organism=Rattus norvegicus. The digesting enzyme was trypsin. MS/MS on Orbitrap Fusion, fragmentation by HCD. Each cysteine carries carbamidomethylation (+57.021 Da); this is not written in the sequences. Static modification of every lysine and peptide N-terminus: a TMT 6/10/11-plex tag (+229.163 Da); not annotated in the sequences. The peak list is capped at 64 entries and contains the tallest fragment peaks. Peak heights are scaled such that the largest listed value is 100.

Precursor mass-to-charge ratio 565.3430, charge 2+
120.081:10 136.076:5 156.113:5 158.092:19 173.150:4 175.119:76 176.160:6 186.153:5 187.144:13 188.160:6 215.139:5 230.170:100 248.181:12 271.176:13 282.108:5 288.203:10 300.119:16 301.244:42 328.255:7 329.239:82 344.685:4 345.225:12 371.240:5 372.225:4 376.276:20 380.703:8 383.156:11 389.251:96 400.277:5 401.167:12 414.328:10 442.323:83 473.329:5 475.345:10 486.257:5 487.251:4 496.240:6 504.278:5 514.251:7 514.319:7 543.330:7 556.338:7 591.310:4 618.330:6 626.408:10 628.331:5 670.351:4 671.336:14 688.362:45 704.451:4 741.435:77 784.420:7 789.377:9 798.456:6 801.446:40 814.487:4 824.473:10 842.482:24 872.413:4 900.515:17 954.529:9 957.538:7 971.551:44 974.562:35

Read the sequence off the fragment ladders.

Given a precursor m/z of 565.3430 and a charge of 2+, the neutral mass equals 1128.671 Da.

y ions read from the C-terminal end; the starting point is water plus a proton (19.018):
y1 175.119: +156.101 = R
y2 288.203: +113.084 = L/I
y3 389.251: +101.048 = T
y4 504.278: +115.027 = D
y5 591.310: +87.032 = S
y6 688.362: +97.052 = P
y7 801.446: +113.084 = L/I
Beyond the last y ion, up to the whole peptide (MH+): 328.23 = V with the terminal +229.16

b series (read from the N-terminus; start 1.007, a proton):
b1 329.239: +328.232 = V with the terminal +229.16
b2 442.323: +113.084 = L/I
b4 626.408: +184.085 = a gap that fits P + S (order open)
b5 741.435: +115.027 = D
b6 842.482: +101.047 = T
Gap from the last b ion to MH+ - H2O: 269.19 = a gap that fits L/I + R (order open)

Record: peptide VLPSDTLR, matched; mass 1128.671 Da, calculated. Caveat: nothing in these steps tells L from I.

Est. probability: 99%
Annotation: 158.092 [y1-NH3]; 175.119 [y1]; 187.144 [int. TL-CO]; 215.139 [int. TL]; 230.170 [intact tag]; 271.176 [y2-NH3]; 282.108 [int. PSD-H2O]; 288.203 [y2]; 300.119 [int. PSD]; 301.244 [a1]; 329.239 [b1]; 344.685 [y6^2]; 371.240 [y3-H2O]; 372.225 [y3-NH3]; 389.251 [y3]; 401.167 [int. PSDT]; 414.328 [a2]; 442.323 [b2]; 487.251 [y4-NH3]; 504.278 [y4]; 514.251 [int. PSDTL]; 556.338 [p-H2O^2]; 591.310 [y5]; 626.408 [b4]; 670.351 [y6-H2O]; 671.336 [y6-NH3]; 688.362 [y6]; 741.435 [b5]; 784.420 [y7-NH3]; 801.446 [y7]; 814.487 [a6]; 824.473 [b6-H2O]; 842.482 [b6]